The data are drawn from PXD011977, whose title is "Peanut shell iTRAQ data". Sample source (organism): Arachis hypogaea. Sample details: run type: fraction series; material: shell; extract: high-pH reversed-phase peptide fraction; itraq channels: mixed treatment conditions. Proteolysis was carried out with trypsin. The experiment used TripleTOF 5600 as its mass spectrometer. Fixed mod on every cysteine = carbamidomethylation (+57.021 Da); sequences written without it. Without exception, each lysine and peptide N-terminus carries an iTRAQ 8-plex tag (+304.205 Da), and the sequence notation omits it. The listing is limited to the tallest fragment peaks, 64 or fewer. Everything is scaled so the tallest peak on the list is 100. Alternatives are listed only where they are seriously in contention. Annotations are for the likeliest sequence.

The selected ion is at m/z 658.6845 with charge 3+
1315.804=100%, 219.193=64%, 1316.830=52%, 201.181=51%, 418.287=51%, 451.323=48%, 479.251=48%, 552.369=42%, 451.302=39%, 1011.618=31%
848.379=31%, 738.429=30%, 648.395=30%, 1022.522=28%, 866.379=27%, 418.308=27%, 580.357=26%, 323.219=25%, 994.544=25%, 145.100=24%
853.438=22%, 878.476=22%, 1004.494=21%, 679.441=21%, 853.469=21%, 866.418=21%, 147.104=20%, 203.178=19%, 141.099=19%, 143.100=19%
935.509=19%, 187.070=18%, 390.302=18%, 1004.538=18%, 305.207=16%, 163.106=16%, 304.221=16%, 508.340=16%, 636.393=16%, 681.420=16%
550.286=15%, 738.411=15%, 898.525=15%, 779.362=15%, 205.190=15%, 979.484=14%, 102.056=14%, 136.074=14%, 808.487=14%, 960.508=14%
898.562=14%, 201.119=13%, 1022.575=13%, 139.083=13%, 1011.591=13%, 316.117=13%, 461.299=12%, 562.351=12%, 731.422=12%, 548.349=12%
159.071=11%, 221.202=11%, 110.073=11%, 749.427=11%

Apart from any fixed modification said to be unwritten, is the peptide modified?
No, there is none to report.

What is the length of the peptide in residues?
It has 13 residues.

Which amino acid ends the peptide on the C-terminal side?
K, lysine.

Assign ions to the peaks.
451.323 is y1, 552.369 is y2, 681.420 is y3, 738.429 is y4, 853.469 is y5, 418.308 is b1, 648.395 is b3, 749.427 is b4, 878.476 is b5, 935.509 is b6, 1022.522 is b7, 731.422 is b4-H2O, 1004.538 is b7-H2O, 390.302 is a1, 994.544 is a7, 102.056 is immonium E

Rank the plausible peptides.
ITETEGSVDGETK
Reliability: 99%
Could also be: -

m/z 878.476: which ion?
m/z 878.476 is labelled b5, which refers to the first 5 residues (ITETE), charge 1+.

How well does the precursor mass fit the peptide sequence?
Using the theoretical m/z of 658.6878, one obtains an error of -4.9 ppm.

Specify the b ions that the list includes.
b1, b3, b4, b5, b6 and b7.

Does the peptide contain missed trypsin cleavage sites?
The peptide contains none.